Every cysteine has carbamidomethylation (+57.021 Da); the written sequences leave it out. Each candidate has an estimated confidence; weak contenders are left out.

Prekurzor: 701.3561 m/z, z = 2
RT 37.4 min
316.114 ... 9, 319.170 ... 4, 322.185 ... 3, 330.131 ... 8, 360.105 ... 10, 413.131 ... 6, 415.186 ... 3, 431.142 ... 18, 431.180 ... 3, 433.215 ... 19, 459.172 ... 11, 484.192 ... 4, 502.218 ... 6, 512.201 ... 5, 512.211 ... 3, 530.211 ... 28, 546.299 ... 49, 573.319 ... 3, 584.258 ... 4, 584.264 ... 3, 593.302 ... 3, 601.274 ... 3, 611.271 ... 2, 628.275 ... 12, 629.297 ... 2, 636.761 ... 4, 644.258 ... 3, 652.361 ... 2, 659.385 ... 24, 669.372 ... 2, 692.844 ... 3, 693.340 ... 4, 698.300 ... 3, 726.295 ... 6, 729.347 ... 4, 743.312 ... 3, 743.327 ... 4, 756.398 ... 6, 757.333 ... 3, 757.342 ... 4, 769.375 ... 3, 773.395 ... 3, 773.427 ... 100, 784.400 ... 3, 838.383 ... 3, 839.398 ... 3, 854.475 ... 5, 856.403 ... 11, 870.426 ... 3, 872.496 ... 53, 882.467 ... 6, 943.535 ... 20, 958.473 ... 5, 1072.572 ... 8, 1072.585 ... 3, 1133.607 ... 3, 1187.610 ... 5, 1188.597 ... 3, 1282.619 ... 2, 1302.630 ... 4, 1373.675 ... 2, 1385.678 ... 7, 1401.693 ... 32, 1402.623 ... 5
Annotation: 319.170 is y3 +SGR | 433.215 is y4 +N | 546.299 is y5 +L | 659.385 is y6 +I | 773.427 is y7 +N | 872.496 is y8 +V | 943.535 is y9 +A | 1072.572 is y10 +E | 1187.610 is y11 +D | 1302.630 is y12 +D | 330.131 is b3 +VDD | 459.172 is b4 +E | 530.211 is b5 +A | 743.327 is b7 +VN | 856.403 is b8 +I | 756.398 is y7-NH3 | 854.475 is y8-H2O | 512.201 is b5-H2O | 611.271 is b6-H2O | 726.295 is b7-NH3 | 838.383 is b8-H2O | 431.180 is a4 | 502.218 is a5 | 692.844 is precursor-NH3 2+ | 1401.693 is precursor | 316.114 is int DEA | 360.105 is int DDE | 431.142 is int DDEA | 693.340 is precursor-NH3 2+ 13C
Proposed sequence: VDDEAVNILNSGR [99%]
Molecular formula: C57H96N18O23
Share of listed intensity explained: 78%
Cleavages seen: 10 of 12
Stretches of unproven order: S11-R13

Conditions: The sample was prepared from Chryseobacterium nematophagum. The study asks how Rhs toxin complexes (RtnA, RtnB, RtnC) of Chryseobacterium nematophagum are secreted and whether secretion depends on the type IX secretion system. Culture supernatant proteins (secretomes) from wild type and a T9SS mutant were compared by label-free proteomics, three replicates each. Conditions of this sample: material: culture supernatant (secreted proteins); time: overnight culture; extract: TCA precipitation. Enzyme: trypsin. What were the spectra measured on? timsTOF HT.